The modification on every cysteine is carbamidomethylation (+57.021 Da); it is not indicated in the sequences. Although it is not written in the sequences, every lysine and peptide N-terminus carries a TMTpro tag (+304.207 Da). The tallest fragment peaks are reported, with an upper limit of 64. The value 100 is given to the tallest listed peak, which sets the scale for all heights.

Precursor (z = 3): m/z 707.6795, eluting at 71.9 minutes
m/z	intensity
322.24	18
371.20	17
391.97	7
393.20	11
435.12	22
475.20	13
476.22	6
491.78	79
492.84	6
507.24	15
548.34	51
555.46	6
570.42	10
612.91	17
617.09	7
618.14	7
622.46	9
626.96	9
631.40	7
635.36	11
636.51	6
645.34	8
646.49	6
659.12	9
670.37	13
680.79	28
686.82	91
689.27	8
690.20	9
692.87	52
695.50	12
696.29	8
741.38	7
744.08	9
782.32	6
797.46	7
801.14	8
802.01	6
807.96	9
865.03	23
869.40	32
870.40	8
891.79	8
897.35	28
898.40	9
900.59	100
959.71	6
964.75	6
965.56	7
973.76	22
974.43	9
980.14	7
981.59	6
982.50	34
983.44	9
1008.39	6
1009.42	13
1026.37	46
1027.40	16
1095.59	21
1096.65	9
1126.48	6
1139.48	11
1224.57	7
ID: SDYAQLLEDM(+15.99)QNAFR [0.99]
PTMs: oxidation on M10
Chemical formula: C85[13C]7H142N22[15N]2O31S
Backbone bonds with an ion: 11 of 14
Neutral mass: 2120.017 Da
Fragment matches: 322.24 y2, 371.20 b4(2+), 393.20 y3, 491.78 b6(2+), 507.24 y4 or b2, 548.34 b7(2+), 570.42 y9(2+), 612.91 b8(2+), 626.96 y10(2+), 635.36 y5, 670.37 b3, 741.38 b4, 744.08 b10(2+), 782.32 y6, 807.96 y13(2+) or b11(2+), 865.03 b12(2+), 869.40 b5, 870.40 b5 isotope, 897.35 y7, 898.40 y7 isotope, 900.59 b13(2+), 974.43 b14(2+), 982.50 b6, 983.44 b6 isotope, 1008.39 y8-H2O, 1009.42 y8-NH3, 1026.37 y8, 1027.40 y8 isotope, 1095.59 b7, 1096.65 b7 isotope, 1139.48 y9, 1224.57 b8

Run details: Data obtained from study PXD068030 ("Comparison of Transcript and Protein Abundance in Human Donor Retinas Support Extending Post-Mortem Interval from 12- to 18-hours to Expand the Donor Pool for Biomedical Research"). The biological material was derived from Homo sapiens. Sample conditions: material: retina (macular punch inferior to fovea); mixed in multiplex: post-mortem interval 12 h and 18 h, 7 donors; fraction: high pH fraction 22% acetonitrile. Protease for the digest: trypsin. Run on Orbitrap Eclipse, fragmented with CID. The fragment scans are low resolution (about ±0.5 m/z).